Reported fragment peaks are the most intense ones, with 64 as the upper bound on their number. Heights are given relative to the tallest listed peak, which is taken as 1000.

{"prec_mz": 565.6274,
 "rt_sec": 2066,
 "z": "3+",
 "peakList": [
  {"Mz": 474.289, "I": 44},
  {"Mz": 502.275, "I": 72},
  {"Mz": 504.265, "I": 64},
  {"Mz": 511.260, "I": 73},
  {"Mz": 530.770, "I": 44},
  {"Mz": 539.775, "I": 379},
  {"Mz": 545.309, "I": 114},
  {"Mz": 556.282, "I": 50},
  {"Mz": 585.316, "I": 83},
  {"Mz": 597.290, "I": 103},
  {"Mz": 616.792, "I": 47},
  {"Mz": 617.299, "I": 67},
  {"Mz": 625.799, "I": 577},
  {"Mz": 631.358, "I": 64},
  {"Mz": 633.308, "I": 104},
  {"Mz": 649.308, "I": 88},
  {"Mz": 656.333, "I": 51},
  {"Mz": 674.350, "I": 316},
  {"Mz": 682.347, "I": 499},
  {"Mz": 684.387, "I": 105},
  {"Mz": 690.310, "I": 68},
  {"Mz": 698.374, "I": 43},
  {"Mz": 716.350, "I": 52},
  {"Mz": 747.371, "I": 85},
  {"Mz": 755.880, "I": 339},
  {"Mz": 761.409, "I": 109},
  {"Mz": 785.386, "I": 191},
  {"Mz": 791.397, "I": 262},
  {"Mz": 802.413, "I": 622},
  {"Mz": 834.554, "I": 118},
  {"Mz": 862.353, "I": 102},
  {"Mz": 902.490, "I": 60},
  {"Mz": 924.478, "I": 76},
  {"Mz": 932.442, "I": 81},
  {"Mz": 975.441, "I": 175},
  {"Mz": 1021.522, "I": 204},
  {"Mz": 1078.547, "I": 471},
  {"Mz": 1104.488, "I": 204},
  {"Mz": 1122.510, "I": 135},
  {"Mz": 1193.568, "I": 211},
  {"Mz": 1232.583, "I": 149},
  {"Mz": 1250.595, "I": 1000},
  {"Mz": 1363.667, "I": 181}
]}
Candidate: IAFIGDGPYKEDLEK
Match probability: 99%
Mods: none
Elemental formula: C78H119N17O25
Calculated monoisotopic mass: 1693.8563 Da
Mass error: +2.4 ppm
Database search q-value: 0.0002
Observed mass: 1693.860 Da
Residues whose order the peaks leave open: D12-K15
Peak labels: 504.265 is y4 | 511.260 is y8^2+ | 530.770 is y9-H2O^2+ | 539.775 is y9^2+ | 597.290 is y10^2+ | 616.792 is y11-H2O^2+ | 617.299 is y11-H2O^2+ 13C | 625.799 is y11^2+ | 633.308 is y5 | 656.333 is b7-H2O | 674.350 is b7 | 682.347 is y12^2+ | 747.371 is y13-NH3^2+ | 755.880 is y13^2+ | 761.409 is y6 | 791.397 is y14^2+ | 924.478 is y7 | 1021.522 is y8 | 1078.547 is y9 | 1193.568 is y10 | 1232.583 is y11-H2O | 1250.595 is y11 | 1363.667 is y12

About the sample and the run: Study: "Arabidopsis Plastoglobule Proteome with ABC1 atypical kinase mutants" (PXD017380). The sample was taken from Arabidopsis thaliana. Thylakoids pelleted from leaf homogenate; plastoglobules released by sonication and floated on sucrose, lyophilized; SDS-PAGE, lanes cut into 7 or 9 slices, in-gel trypsin digestion; label-free nano-LC-MS/MS on Q Exactive. The peptides come from proteins digested with trypsin. Mass spectrometer used: Q Exactive.